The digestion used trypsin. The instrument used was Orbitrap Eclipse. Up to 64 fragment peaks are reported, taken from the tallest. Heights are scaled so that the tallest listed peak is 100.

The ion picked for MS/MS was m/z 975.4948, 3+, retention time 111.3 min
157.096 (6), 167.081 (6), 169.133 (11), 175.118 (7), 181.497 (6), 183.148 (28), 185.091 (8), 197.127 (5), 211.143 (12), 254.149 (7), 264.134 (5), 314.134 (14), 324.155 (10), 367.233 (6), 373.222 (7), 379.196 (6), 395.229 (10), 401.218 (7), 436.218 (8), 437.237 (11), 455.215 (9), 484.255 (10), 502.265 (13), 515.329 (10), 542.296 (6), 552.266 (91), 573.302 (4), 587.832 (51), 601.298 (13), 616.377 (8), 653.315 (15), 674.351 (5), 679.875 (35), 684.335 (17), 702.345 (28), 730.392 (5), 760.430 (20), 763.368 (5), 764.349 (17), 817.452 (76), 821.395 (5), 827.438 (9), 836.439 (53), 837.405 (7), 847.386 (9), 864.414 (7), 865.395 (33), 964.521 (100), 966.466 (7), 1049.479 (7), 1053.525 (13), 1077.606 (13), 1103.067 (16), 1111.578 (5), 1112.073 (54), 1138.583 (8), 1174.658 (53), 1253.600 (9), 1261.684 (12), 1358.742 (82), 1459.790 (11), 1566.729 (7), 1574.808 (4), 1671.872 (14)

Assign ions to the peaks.
- int VG, 157.096
- int PS-H2O, 167.081
- int PV-CO, 169.133
- y1, 175.118
- int PI-CO, 183.148
- int PS, 185.091
- int PV, 197.127
- int PI, 211.143
- int PVG, 254.149
- int PN[Deamidated]T, 314.134
- int PPE, 324.155
- b4-H2O, 379.196
- int PSPI, 395.229
- int PVGF, 401.218
- b5-H2O, 436.218
- int PPEL, 437.237
- int PELD, 455.215
- int PVGFT, 502.265
- y5, 515.329
- int PSPIF, 542.296
- int PPELD, 552.266
- a6, 573.302
- y12(2+), 587.832
- b6, 601.298
- y6, 616.377
- a7, 674.351
- y14(2+), 679.875
- b7-H2O, 684.335
- b7, 702.345
- y15(2+), 730.392
- y8, 760.430
- y9, 817.452
- y17-H2O(2+), 827.438
- y17(2+), 836.439
- y10, 964.521
- y11, 1077.606
- y22-H2O(2+), 1103.067
- y22(2+), 1112.073
- b11, 1138.583
- y12, 1174.658
- b12, 1253.600
- y13, 1261.684
- y14, 1358.742
- y15, 1459.790
- b15, 1566.729
- y16, 1574.808
- y17, 1671.872

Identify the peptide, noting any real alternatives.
{"EAPVGFTPPELDPN[Deamidated]TPSPIFGGSTGGLLR": 0.98}

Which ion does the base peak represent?
It is y10 at m/z 964.521: the last 10 residues (FGGSTGGLLR), charge 1+.

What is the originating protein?
Photosystem I reaction center subunit II, chloroplastic (KIW84_046436, A0A9D4XR09, Pisum sativum), residues 60 to 88.

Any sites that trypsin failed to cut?
No missed cleavages.